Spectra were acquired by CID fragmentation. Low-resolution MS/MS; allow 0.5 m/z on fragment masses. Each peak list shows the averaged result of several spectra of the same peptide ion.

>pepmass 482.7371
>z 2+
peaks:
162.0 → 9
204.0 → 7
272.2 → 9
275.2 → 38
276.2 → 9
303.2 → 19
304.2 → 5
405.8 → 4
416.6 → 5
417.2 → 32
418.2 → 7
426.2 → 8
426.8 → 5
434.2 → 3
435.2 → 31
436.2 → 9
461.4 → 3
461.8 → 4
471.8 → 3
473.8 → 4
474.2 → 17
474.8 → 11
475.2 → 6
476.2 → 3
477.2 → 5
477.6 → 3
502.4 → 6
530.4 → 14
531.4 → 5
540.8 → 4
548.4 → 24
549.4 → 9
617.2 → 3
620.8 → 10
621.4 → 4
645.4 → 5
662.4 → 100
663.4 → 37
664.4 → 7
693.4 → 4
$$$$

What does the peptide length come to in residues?
The peptide has 7 residues.

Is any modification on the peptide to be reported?
Yes; cyclisation to pyroglutamate on Q1 and carbamidomethylation on C2.

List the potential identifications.
Q(pyro)C(cam)YINRK
P(correct): 0.98

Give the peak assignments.
303.2 [y2 +RK], 530.4 [y4 +IN], 693.4 [y5 +Y], 272.2 [b2 +Q(pyro)C(cam)], 435.2 [b3 +Y], 548.4 [b4 +I], 662.4 [b5 +N], 645.4 [b5-NH3], 417.2 [y3 or b3-H2O], 473.8 [precursor-H2O++], 436.2 [b3 iso1], 531.4 [y4 iso1], 549.4 [b4 iso1], 663.4 [b5 iso1]

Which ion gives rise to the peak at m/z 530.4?
It is y4 at m/z 530.4: the last 4 residues (INRK), charge 1+.